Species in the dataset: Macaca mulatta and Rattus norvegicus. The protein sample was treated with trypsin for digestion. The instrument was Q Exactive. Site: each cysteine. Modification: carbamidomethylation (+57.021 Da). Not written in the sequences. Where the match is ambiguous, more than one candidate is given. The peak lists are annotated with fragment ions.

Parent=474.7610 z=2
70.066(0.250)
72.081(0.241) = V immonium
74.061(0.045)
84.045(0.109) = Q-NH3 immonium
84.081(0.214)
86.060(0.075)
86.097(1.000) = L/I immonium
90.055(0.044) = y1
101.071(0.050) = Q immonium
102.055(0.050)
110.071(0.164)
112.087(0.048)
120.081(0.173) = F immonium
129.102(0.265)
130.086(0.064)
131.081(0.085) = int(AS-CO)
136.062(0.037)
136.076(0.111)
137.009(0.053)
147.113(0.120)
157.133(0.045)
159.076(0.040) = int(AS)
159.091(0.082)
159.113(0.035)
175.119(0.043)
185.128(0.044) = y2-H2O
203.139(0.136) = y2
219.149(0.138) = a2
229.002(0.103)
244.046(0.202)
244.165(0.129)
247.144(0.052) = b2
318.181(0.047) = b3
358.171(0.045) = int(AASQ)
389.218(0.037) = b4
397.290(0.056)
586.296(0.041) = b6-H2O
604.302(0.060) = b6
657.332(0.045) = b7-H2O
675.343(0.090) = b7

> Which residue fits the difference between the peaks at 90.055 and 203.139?
The difference is 113.084, which corresponds to leucine or isoleucine (L/I), residue mass 113.084.

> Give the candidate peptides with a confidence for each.
FVAASQAALA
ID confidence: 99%

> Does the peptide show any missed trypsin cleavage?
Count: 0.

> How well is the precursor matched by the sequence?
Using the theoretical m/z of 474.7611, one obtains an error of -0.2 ppm.